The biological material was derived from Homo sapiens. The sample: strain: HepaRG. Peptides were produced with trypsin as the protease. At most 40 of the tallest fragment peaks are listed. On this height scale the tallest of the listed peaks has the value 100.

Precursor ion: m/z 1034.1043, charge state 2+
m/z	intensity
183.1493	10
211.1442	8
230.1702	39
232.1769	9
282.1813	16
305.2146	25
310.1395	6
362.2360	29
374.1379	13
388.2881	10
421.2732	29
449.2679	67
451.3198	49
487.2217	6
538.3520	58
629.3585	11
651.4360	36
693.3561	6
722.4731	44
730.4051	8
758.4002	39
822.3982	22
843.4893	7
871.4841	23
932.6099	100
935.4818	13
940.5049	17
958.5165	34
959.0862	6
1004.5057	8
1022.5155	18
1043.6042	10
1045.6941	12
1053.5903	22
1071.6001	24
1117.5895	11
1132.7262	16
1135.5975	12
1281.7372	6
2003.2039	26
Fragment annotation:
451.3198,y(1) +K(tmtpro)
538.3520,y(2) +S
651.4360,y(3) +L
722.4731,y(4) +A
932.6099,y(6) +PI
1045.6941,y(7) +L
1132.7262,y(8) +S
362.2360,b(1) +(tmtpro)-G
449.2679,b(2) +S
693.3561,b(4) +PM(ox)
822.3982,b(5) +E
935.4818,b(6) +I
1022.5155,b(7) +S
1135.5975,b(8) +L
629.3585,b(4)-CH4SO
758.4002,b(5)-CH4SO
871.4841,b(6)-CH4SO
958.5165,b(7)-CH4SO
1004.5057,b(7)-H2O
1071.6001,b(8)-CH4SO
1117.5895,b(8)-H2O
1281.7372,b(10)-CH4SO
421.2732,a(2)
183.1493,int(LP-CO)
211.1442,int(LP)
282.1813,int(PIA)
374.1379,int(PM(ox)E)
487.2217,int(PM(ox)EI)
305.2146,tag ion
Plausible peptides:
- (tmtpro)-GSPM(ox)EISLPIALSK(tmtpro), 0.99
Molecular formula: C80[13C]14H161N17[15N]4O27S | Mass error: -0.1 ppm | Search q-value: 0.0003 | Protein: Leukotriene A-4 hydrolase (LTA4H, P09960) | Observed mass: 2066.194 Da